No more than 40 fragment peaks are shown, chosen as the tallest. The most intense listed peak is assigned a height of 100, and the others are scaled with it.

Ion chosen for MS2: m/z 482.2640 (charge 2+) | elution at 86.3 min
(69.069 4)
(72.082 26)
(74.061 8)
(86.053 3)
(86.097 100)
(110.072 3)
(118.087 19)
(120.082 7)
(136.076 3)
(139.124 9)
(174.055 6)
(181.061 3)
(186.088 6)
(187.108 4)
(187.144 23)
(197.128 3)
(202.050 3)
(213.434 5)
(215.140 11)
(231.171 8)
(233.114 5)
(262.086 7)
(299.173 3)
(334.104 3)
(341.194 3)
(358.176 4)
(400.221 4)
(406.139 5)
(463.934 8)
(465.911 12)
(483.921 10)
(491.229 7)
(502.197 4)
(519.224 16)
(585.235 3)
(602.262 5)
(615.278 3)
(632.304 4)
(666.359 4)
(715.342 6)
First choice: NM[Oxidation]SGLITIV (prob. 99%)
Modified residues: oxidation on M2
Molecular formula: C41H74N10O14S
Error: +2.9 ppm
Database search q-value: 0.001
Protein's organism: Homo sapiens
Precursor neutral mass: 962.513 Da
Residues the ladder does not order: N1-M2, S3-G4
Labelled peaks: 72.08 (Imm-V), 74.06 (Imm-T), 86.10 (Imm-L/I), 118.09 (y1), 187.14 (internal IT-28), 197.13 (internal IT-18), 215.14 (internal IT), 231.17 (y2), 262.09 (b2), 406.14 (b4), 491.23 (a5), 502.20 (b5-17), 519.22 (b5), 615.28 (b6-17), 632.30 (b6), 715.34 (b7-18)

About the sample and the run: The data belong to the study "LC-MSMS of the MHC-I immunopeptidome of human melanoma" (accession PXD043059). Source species: Homo sapiens. The sample: extract: MHC class I immunoprecipitated peptides. Digestion enzyme: none used. The instrument was orbitrap.